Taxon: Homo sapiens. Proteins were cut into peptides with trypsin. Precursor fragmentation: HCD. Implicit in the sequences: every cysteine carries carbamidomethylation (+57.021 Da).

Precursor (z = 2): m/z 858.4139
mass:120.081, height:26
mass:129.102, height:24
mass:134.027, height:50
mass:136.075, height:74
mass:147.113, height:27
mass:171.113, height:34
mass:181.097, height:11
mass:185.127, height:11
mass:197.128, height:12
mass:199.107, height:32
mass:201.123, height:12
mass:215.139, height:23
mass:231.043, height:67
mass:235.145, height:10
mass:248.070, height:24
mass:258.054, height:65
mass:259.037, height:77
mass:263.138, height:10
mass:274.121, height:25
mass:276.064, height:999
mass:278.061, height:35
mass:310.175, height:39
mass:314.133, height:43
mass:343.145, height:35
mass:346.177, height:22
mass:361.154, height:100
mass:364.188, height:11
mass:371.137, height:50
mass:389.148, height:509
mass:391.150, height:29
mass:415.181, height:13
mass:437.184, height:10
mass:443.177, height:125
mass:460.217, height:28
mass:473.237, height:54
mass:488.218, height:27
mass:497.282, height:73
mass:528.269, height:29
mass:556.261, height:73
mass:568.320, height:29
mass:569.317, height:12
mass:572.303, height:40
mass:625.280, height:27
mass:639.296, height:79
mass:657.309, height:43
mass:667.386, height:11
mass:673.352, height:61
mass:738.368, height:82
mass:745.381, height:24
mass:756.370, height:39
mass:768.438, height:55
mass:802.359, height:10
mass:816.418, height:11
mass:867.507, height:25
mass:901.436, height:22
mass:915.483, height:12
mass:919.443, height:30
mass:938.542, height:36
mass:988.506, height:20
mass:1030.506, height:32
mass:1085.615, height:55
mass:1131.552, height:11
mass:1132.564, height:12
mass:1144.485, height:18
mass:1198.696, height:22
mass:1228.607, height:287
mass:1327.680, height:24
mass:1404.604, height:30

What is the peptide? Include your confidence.
1. CN(+0.98)LVPTDEITVYYK [very strong, 99%]

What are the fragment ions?
| m/z | ion |
|---|---|
| 129.10 | y1-H2O |
| 136.08 | Y immonium |
| 147.11 | y1 |
| 171.11 | internal-PT-CO |
| 181.10 | internal-PT-H2O |
| 197.13 | internal-VP |
| 199.11 | internal-PT |
| 201.12 | internal-TV |
| 215.14 | internal-IT |
| 235.15 | internal-VY-CO |
| 248.07 | a2 |
| 258.05 | b2-H2O |
| 259.04 | b2-NH3 |
| 263.14 | internal-VY |
| 276.06 | b2 |
| 310.18 | y2 |
| 314.13 | internal-PTD |
| 346.18 | internal-TVY-H2O |
| 361.15 | a3 |
| 364.19 | internal-TVY |
| 371.14 | b3-H2O |
| 389.15 | b3 |
| 443.18 | internal-PTDE |
| 473.24 | y3 |
| 488.22 | b4 |
| 556.26 | internal-PTDEI |
| 572.30 | y4 |
| 657.31 | internal-PTDEIT |
| 673.35 | y5 |
| 768.44 | y6-H2O |
| 915.48 | y7 |
| 1030.51 | y8 |
| 1131.55 | y9 |
| 1132.56 | y9 isotope |
| 1228.61 | y10 |
| 1327.68 | y11 |

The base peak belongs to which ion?
m/z: 276.064 | Ion: b2 | Description: the first 2 residues (CN), charge 1+

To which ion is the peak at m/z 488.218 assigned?
At m/z 488.218: b4, corresponding to the first 4 residues (CNLV), charge 1+.

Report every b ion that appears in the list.
b2, b3 and b4.